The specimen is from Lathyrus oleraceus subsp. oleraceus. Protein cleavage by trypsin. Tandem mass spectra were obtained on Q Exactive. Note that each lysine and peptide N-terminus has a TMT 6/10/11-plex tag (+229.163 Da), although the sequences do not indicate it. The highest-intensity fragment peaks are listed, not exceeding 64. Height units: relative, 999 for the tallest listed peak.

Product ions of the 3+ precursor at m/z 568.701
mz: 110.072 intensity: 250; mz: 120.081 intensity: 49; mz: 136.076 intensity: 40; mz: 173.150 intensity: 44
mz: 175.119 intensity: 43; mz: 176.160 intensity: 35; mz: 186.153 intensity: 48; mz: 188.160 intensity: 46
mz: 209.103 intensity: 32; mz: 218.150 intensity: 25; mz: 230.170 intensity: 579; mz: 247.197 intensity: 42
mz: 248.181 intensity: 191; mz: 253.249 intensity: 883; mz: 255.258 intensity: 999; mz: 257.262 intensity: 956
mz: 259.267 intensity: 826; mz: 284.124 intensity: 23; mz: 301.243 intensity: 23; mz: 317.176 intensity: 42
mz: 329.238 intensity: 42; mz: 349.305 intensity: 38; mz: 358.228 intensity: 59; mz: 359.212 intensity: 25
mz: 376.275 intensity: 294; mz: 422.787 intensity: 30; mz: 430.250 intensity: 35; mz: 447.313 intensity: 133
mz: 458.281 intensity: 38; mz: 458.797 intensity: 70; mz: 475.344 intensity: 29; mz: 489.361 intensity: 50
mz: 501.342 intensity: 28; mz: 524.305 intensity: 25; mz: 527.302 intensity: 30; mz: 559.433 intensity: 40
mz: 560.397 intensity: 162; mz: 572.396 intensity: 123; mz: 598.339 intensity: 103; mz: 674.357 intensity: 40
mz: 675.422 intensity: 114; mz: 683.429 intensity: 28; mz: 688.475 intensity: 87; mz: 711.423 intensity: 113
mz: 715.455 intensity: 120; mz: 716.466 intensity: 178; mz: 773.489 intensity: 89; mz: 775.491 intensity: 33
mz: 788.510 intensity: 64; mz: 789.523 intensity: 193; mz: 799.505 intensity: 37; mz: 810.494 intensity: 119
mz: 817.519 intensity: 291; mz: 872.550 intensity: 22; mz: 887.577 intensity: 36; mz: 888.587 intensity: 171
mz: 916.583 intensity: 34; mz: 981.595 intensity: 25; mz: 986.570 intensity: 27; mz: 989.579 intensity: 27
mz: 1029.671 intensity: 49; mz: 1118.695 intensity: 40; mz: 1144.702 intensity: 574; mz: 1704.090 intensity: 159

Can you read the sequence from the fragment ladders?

For precursor m/z 568.701 and charge 3+: neutral mass 1703.081 Da.

y ladder, read from the C-terminal end, beginning with water plus a proton (19.018):
y1 376.275: +357.257 = K(+229.16)
y2 447.313: +71.038 = A
y3 560.397: +113.084 = L/I
y4 675.422: +115.025 = D
y5 788.510: +113.088 = L/I
y6 887.577: +99.067 = V
Delta (MH+ - last y): 816.51 = an unread stretch

In the b series, reading runs from the N-terminus and begins at a proton (1.007):
b2 716.466: +715.459 = a gap (could be E + K(+229.16), after taking off the terminal +229.16, in either order)
b3 817.519: +101.053 = T
b4 916.583: +99.064 = V
b5 1029.671: +113.088 = L/I
b6 1144.702: +115.031 = D
Step from the final b ion to the whole peptide (MH+ - H2O): 541.38 = an unread stretch

So far the sequence reads <715.459>TVLDLAK, with masses in place of the unread parts. Read L as L or I.

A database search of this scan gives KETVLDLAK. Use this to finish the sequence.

715.459: [+229.1629]-K[+229.1629]E, 715.463 by calculation
Peptide mass: 1703.080 Da (calculated).

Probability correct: 99%
Ions assigned: intact tag 230.170 | y1 376.275 | y2 447.313 | b4 2+ 458.797 | a1 559.433 | y3 560.397 | y4 675.422 | a2 688.475 | b2 716.466 | y5 788.510 | a3 789.523 | b3-H2O 799.505 | b3 817.519 | y6 887.577 | a4 888.587 | b4 916.583 | b5 1029.671 | b6 1144.702 | precursor 1704.090